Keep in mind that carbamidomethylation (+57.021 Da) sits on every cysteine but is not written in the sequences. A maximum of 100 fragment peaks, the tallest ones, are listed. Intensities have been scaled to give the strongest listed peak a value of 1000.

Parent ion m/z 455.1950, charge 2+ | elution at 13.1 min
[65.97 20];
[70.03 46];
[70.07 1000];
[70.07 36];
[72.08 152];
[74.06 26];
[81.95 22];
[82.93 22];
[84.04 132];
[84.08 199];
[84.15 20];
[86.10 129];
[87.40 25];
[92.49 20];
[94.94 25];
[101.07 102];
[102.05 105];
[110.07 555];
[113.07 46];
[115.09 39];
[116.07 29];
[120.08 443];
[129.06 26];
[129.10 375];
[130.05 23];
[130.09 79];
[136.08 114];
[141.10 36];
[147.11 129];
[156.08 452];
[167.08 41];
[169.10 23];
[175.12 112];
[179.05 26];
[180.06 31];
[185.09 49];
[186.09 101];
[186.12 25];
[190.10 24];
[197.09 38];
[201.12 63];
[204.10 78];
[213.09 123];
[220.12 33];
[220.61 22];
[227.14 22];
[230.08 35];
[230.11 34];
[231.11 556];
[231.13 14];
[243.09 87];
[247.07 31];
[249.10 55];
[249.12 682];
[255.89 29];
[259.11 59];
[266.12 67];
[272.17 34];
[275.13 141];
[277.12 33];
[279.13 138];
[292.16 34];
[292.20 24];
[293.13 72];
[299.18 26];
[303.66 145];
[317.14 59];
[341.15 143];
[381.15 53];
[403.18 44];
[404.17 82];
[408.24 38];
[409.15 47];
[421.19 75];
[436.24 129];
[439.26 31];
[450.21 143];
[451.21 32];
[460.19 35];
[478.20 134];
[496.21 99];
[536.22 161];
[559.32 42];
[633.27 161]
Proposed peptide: EFPDQHH, 95%
Formula: C40H52N12O13; Error: -2.5 ppm; Explained intensity: 52%; Cleavages seen: 5 of 6; Order taken from the database: E1-F2
Fragment matches:
- imm P, 70.07
- a2, 249.12
- imm H, 110.07
- y1, 156.08
- imm F, 120.08
- y4, 536.22
- y5, 633.27
- y2-H2O, 275.13
- PDQH internal, 478.20
- imm E-H2O, 84.04
- PD internal, 213.09
- a1, 102.05
- imm Q, 101.07
- y3-NH3, 404.17
- y3, 421.19
- y2, 293.13
- QH internal, 266.12
- y5(2+), 317.14
- b2-H2O, 259.11
- DQH internal, 381.15
- PD-CO internal, 185.09
- b2, 277.12

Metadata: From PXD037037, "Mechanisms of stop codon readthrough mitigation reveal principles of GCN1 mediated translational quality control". The study covers Caenorhabditis elegans and Homo sapiens. Digestion: trypsin. Recorded with HCD fragmentation (instrument: Q Exactive HF).